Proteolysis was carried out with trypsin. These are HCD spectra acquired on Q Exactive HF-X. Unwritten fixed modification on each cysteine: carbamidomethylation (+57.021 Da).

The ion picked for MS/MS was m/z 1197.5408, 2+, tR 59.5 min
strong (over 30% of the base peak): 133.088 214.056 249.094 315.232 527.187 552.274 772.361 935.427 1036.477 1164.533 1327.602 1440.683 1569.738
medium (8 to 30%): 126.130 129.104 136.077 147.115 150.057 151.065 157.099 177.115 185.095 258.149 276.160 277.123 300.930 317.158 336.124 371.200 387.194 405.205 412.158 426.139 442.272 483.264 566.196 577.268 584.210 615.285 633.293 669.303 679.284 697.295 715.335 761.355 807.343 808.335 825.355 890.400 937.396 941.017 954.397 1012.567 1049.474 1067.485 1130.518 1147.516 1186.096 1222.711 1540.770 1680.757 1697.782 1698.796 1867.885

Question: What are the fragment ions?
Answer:
- 147.115: y1
- 276.160: y2
- 405.205: y3
- 552.274: y4
- 715.335: y5
- 772.361: y6
- 935.427: y7
- 1036.477: y8
- 1164.533: y9
- 1327.602: y10
- 1440.683: y11
- 1569.738: y12
- 1697.782: y13
- 1867.885: y15
- 249.094: b2
- 412.158: b3
- 527.187: b4
- 584.210: b5
- 697.295: b6
- 825.355: b7
- 954.397: b8
- 1067.485: b9
- 129.104: y1-18
- 258.149: y2-18
- 387.194: y3-18
- 1147.516: y9-17
- 1680.757: y13-17
- 185.095: b2-64
- 566.196: b5-18
- 633.293: b6-64
- 679.284: b6-18
- 761.355: b7-64
- 807.343: b7-18
- 808.335: b7-17
- 890.400: b8-64
- 1049.474: b9-18
- 669.303: a6
- 277.123: internal FE
- 336.124: internal YDG
- 371.200: internal LQE
- 426.139: internal M(ox)YD
- 136.077: Y immonium
- 1698.796: y13 isotope

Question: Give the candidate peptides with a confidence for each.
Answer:
1. TM(ox)YDGLQEIYQTYGYFEEK	99%

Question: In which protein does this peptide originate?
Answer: Phosphoglucomutase (CKN69_00480, A0A7Z8D3Z5, Carnobacterium divergens), residues 441 to 459 (not unique: other genes encoding it, 1).

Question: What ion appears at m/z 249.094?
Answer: For m/z 249.094, the assignment is b2: the first 2 residues (TM), charge 1+.

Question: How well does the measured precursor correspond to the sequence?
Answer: The deviation from the calculated m/z of 1197.5277 is +10.9 ppm.

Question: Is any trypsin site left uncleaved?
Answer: None were missed.